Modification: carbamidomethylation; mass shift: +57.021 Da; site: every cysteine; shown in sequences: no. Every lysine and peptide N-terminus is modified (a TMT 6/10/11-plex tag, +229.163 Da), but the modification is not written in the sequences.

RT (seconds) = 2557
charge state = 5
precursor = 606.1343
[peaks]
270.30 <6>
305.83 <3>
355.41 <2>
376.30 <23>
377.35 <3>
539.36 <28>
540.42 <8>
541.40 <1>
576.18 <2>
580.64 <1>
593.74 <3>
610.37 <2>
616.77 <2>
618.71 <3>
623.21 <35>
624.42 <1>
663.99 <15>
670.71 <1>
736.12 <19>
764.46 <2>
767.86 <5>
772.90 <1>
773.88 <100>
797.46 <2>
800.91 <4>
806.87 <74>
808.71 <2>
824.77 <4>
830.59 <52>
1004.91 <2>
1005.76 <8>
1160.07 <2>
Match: APDELHYTYLDTFGRPVIVAYK
Reliability: 90%
Elemental formula: C137[13C]8H218N30[15N]2O38; Share of listed intensity explained: 53%; Bonds covered: 6 of 21; Observed mass: 3025.635 Da; Residues whose order the peaks leave open: A1-R15, P16-V17
Explained peaks: y2^2 (270.30), y3^2 (305.83), y4^2 (355.41), y1 (376.30), y1 M+1 (377.35), y2 (539.36), y2 M+1 (540.42), b17^3 (736.12), b19^3 (806.87), b20^3 (830.59), b15^2 (1004.91)

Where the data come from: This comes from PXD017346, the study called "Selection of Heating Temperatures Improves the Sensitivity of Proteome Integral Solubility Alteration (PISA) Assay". The sample derives from Homo sapiens. Recorded for this sample: material: cell line lysate. Peptides were produced with trypsin as the protease. Precursors were fragmented using CID; instrument: Orbitrap Fusion. The fragment scans are low resolution (about ±0.5 m/z).